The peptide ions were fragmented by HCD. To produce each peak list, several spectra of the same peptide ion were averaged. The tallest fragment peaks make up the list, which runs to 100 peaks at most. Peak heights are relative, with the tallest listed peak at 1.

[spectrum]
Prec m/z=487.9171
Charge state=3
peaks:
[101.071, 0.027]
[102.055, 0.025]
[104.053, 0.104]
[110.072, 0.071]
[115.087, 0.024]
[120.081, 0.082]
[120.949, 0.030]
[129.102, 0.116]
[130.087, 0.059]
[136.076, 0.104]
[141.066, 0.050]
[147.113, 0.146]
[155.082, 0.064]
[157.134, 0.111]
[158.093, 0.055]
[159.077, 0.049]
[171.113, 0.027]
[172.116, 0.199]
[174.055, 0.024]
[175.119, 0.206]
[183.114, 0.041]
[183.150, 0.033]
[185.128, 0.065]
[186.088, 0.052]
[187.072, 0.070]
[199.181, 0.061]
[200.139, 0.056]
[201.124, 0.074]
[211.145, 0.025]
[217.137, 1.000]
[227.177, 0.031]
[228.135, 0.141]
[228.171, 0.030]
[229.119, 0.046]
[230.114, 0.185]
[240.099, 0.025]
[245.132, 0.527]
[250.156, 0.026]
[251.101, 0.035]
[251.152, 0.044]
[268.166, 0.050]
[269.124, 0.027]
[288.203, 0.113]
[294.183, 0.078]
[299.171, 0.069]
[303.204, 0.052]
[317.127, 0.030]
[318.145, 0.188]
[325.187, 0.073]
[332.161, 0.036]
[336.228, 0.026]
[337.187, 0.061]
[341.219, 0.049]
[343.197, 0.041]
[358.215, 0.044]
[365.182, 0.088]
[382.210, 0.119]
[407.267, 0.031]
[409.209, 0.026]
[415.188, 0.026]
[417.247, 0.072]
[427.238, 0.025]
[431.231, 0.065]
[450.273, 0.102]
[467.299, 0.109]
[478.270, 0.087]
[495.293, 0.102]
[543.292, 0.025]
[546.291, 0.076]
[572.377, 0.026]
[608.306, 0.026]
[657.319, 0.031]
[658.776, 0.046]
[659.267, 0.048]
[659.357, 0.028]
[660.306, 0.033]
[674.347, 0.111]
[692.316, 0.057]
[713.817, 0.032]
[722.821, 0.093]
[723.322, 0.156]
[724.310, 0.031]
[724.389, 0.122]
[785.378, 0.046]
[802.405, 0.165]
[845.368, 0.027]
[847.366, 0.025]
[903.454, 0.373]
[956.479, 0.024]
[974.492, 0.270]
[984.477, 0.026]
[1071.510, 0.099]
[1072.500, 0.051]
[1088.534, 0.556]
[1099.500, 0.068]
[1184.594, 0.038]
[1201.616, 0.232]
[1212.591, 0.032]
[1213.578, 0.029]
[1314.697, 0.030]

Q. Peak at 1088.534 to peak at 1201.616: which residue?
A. Observed difference: 113.082. Matching residue: leucine or isoleucine (L/I). Residue mass: 113.084.

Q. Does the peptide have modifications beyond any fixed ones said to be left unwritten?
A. Yes, the peptide carries oxidation on M1.

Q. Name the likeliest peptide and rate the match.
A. M[+15.9949]LINATQQEELR
Conf.: 99%

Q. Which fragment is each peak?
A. y1 = 175.119; y2 = 288.203; y3 = 417.247; y4 = 546.291; y5 = 674.347; y6 = 802.405; y7 = 903.454; y8 = 974.492; y9 = 1088.534; y10 = 1201.616; y11 = 1314.697; y1-NH3 = 158.093; y5-NH3 = 657.319; y6-NH3 = 785.378; y8-H2O = 956.479; y9-NH3 = 1071.510; y10-NH3 = 1184.594; b5-CH4SO = 495.293; b7-CH4SO = 724.389; int INA = 299.171; int LIN = 341.219; int NATQ = 415.188; immonium Q = 101.071; immonium E = 102.055; immonium M = 104.053; y9-NH3 isotope = 1072.500

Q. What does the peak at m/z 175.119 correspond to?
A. Peak at m/z 175.119, assigned y1: the last residue (R), charge 1+.

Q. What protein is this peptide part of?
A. Ribonuclease E (rne, P21513), residues 4 to 15.